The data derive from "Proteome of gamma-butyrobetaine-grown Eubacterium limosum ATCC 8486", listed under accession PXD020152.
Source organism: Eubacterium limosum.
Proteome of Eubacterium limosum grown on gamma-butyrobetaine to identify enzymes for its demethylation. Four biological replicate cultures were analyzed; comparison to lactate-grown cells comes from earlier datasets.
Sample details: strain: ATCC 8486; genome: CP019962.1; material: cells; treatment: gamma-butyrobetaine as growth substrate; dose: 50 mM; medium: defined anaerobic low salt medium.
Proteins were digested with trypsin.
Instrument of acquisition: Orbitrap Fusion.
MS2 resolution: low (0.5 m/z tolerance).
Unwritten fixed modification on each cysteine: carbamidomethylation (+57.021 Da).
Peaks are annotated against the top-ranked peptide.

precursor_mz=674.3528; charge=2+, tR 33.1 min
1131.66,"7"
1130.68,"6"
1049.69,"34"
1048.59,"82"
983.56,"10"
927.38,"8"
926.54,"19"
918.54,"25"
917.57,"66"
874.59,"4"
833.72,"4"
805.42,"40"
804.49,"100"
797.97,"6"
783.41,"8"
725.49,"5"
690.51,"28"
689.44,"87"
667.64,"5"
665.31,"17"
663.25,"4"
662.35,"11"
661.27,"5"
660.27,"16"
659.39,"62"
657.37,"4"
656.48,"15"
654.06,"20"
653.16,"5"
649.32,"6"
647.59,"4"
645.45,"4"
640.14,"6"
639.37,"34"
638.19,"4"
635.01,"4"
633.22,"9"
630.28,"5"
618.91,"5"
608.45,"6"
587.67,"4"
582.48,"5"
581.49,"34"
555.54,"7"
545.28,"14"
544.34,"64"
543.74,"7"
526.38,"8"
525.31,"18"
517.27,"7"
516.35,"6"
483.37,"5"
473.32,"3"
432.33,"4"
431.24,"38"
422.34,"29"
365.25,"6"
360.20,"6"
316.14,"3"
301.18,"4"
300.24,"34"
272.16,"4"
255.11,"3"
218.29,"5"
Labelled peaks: 218.29 [y2]; 272.16 [a3]; 300.24 [b3]; 365.25 [y3]; 422.34 [y4]; 431.24 [b4]; 432.33 [b4 M+1]; 516.35 [a5]; 544.34 [b5]; 545.28 [b5 M+1]; 581.49 [y11^2]; 659.39 [b6]; 660.27 [b6 M+1]; 665.31 [precursor-H2O^2]; 689.44 [y7]; 690.51 [y7 M+1]; 804.49 [y8]; 805.42 [y8 M+1]; 917.57 [y9]; 918.54 [y9 M+1]; 926.54 [b9]; 927.38 [b9 M+1]; 983.56 [b10]; 1048.59 [y10]; 1049.69 [y10 M+1]; 1130.68 [b11]
Interpretation: DAIMLDPGIGFAK
Confidence in the match: 0.99
Chemical formula: C61H98N14O18S; Precursor mass error: +0.5 ppm; Explained intensity: 76%; Neutral mass: 1346.691 Da; Residues whose order the peaks leave open: D1-A2, P7-I9, A12-K13